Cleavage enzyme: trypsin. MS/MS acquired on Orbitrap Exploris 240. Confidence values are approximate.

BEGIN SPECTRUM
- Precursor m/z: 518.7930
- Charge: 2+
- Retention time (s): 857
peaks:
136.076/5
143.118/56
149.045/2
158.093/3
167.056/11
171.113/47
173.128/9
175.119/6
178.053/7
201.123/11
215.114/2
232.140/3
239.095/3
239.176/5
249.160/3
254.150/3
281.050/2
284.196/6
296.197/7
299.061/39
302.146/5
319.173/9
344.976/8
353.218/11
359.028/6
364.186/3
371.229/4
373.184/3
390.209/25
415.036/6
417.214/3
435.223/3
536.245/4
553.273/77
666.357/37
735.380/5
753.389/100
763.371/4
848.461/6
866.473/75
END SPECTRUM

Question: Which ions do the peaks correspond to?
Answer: 175.119 (y1); 232.140 (y2); 319.173 (y3); 390.209 (y4); 553.273 (y5); 666.357 (y6); 753.389 (y7); 866.473 (y8); 171.113 (b2); 284.196 (b3); 371.229 (b4); 158.093 (y1-NH3); 215.114 (y2-NH3); 302.146 (y3-NH3); 373.184 (y4-NH3); 536.245 (y5-NH3); 735.380 (y7-H2O); 848.461 (y8-H2O); 353.218 (b4-H2O); 143.118 (a2); 173.128 (int(LS-CO)); 201.123 (int(LS)); 364.186 (int(SLY)); 435.223 (int(SLYA)); 136.076 (imm. Y)

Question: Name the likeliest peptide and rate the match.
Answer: AVLSLYASGR
Probability: 99%

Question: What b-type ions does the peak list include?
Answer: b2, b3 and b4.

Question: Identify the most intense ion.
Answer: The ion observed at m/z 753.389 is y7. It represents the last 7 residues (SLYASGR), charge 1+.

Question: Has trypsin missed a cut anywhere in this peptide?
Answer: No site was missed.

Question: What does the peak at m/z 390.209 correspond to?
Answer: Peak at m/z 390.209, assigned y4: the last 4 residues (ASGR), charge 1+.